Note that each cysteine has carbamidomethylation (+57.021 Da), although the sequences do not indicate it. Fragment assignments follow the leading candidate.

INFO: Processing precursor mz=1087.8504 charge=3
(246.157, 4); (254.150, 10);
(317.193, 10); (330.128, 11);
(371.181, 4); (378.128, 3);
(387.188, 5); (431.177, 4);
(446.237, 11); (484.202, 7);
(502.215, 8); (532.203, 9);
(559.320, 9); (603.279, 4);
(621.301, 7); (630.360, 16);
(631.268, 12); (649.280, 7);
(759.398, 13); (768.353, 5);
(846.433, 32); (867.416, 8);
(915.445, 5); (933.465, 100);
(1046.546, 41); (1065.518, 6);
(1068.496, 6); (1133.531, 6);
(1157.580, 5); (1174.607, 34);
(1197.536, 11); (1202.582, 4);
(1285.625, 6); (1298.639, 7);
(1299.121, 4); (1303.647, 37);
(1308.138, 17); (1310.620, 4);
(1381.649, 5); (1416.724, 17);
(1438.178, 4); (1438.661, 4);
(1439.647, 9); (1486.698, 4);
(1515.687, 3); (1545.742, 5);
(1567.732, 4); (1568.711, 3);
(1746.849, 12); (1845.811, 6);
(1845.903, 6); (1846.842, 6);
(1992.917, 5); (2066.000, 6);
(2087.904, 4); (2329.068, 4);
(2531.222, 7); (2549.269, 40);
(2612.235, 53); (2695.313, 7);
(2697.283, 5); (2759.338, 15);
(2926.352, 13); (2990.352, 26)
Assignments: y2 +AR = 246.157; y3 +A = 317.193; y4 +E = 446.237; y5 +L = 559.320; y6 +A = 630.360; y7 +E = 759.398; y8 +S = 846.433; y9 +S = 933.465; y10 +L = 1046.546; y11 +Q = 1174.607; y12 +E = 1303.647; y13 +L = 1416.724; y16 +SNE = 1746.849; y17 +V = 1845.903; y18 +M(ox) = 1992.917; y19(2+) +H = 1065.518; y25(2+) = 1438.178; y26 +D = 2990.352; b4 = 387.188; b5 +D = 502.215; b6 +F = 649.280; b13 = 1515.687; b16 +SNE = 1845.811; b18 +LE = 2087.904; b20 +QL = 2329.068; y9-18 = 915.445; y11-17 = 1157.580; y12-18 = 1285.625; y19-64 = 2066.000; y23-64 = 2549.269; y23-17(2+) = 1298.639; y26-18(2+) = 1486.698; b3-18 = 254.150; b5-18 = 484.202; b6-18 = 631.268; int. VDD = 330.128; int. DDF = 378.128; int. TVDD = 431.177; int. PLCIHM(ox) = 768.353
Peptide candidates:
- ATVDDFPLCIHM(ox)VSNELEQLSSEALEAAR (confidence 99%)
Chemical formula: C138H221N37O50S2
Theoretical neutral mass: 3260.5329 Da
Explained intensity: 71%
Cleavages seen: 20 of 28
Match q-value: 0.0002
Measured neutral mass: 3260.529 Da

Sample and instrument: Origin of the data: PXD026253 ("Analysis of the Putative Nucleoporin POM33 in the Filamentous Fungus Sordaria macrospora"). Species: Sordaria macrospora. Conditions of this sample: material: mycelium; medium: biomalt maize medium (BMM), liquid; time: 3 days growth; extract: anti-TagRFP-T pulldown, in-gel tryptic digest. The enzyme used for digestion was trypsin. Instrument: Q Exactive HF. Where isotope peaks gave a fragment's charge, it was converted to its singly charged m/z.